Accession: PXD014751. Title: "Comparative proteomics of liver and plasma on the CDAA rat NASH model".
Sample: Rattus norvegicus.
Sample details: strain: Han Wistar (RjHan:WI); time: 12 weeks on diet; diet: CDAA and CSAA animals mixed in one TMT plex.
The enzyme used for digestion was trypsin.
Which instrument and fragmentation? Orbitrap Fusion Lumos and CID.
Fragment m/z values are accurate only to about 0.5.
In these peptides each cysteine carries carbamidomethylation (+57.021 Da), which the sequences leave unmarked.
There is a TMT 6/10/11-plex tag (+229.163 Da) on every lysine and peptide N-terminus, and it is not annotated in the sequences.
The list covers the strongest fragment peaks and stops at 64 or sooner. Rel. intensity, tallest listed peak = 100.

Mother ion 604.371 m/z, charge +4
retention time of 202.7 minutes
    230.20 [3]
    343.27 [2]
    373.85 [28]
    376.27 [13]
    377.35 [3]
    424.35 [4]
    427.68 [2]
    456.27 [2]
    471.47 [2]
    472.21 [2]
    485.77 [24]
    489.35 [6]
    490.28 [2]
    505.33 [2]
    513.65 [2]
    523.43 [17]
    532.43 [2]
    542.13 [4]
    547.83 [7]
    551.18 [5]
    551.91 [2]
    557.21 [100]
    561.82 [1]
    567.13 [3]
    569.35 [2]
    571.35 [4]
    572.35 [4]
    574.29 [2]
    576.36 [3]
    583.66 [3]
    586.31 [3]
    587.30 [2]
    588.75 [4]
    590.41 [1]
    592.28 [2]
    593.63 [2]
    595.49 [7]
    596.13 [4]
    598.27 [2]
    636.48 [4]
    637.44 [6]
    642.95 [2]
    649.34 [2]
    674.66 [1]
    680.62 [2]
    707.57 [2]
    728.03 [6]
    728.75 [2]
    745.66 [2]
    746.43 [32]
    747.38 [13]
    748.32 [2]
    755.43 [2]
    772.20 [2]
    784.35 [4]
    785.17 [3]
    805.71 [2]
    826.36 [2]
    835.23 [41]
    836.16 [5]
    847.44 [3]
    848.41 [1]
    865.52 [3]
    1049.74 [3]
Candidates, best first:
  LLLEGVENKLTPCLK - 99%
Modified residues: only the fixed ones; Molecular formula: C101[13C]12H195N22[15N]3O29S; Monoisotopic mass: 2413.4587 Da; Intensity explained: 36%; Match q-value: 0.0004; Protein match: Long-chain-fatty-acid--CoA ligase 1 (Acsl1, P18163); Residues: 209-223; Neutral mass: 2413.455 Da; Order not fixed by the main ion series: L1-G5, V6-K9, P12-C13
What each peak is:
| m/z | ion |
|---|---|
| 373.85 | y4++ |
| 376.27 | y1 |
| 377.35 | y1 isotope |
| 424.35 | y5++ |
| 489.35 | y2 |
| 490.28 | y2 isotope |
| 728.03 | b9++ |
| 746.43 | y4 |
| 747.38 | y4 isotope |
| 755.43 | b5 |
| 835.23 | b11++ |
| 847.44 | y5 |
| 848.41 | y5 isotope |